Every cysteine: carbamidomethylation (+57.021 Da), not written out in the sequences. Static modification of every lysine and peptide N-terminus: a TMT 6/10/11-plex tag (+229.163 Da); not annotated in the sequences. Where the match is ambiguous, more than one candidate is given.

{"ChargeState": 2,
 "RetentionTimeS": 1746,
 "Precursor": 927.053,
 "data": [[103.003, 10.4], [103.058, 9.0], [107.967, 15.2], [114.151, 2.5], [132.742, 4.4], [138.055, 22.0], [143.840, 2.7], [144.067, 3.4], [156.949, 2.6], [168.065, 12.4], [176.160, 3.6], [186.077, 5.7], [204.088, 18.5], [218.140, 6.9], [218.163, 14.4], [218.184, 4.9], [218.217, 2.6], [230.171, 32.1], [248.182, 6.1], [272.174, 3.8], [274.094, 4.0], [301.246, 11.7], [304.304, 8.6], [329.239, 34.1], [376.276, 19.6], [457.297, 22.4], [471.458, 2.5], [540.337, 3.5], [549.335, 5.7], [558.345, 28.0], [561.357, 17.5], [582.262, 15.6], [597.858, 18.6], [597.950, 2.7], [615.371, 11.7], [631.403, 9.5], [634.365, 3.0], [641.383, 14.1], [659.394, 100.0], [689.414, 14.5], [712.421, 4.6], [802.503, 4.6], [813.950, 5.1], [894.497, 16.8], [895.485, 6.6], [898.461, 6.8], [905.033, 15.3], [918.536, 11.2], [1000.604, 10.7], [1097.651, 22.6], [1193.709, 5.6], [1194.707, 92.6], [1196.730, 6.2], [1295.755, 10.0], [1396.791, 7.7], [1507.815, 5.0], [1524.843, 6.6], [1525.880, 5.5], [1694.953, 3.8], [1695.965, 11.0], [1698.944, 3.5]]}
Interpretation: VQTTPPPTIQGQK
Assignment confidence: 0.99
Modified residues: only the fixed ones; Calculated monoisotopic mass: 1852.0824 Da; Matched intensity: 63%
Assigned peaks:
376.276	y1
561.357	y3
689.414	y4
802.503	y5
1000.604	y7
1097.651	y8
549.335	y8++
1194.707	y9
597.858	y9++
1295.755	y10
1396.791	y11
1524.843	y12
329.239	b1
457.297	b2
558.345	b3
659.394	b4
540.337	b3-H2O
641.383	b4-H2O
301.246	a1
631.403	a4
918.536	p-NH3++
230.171	intact tag

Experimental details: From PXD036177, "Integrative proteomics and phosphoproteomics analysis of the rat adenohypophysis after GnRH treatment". The sample was taken from Rattus norvegicus. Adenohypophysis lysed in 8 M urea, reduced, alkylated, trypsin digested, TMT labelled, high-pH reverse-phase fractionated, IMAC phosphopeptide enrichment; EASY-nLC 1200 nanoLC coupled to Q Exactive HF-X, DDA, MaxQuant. Sample details: material: adenohypophysis; multiplexed conditions: negative control and GnRH (gonadorelin) treated. Digested with trypsin. Which fragmentation method? HCD.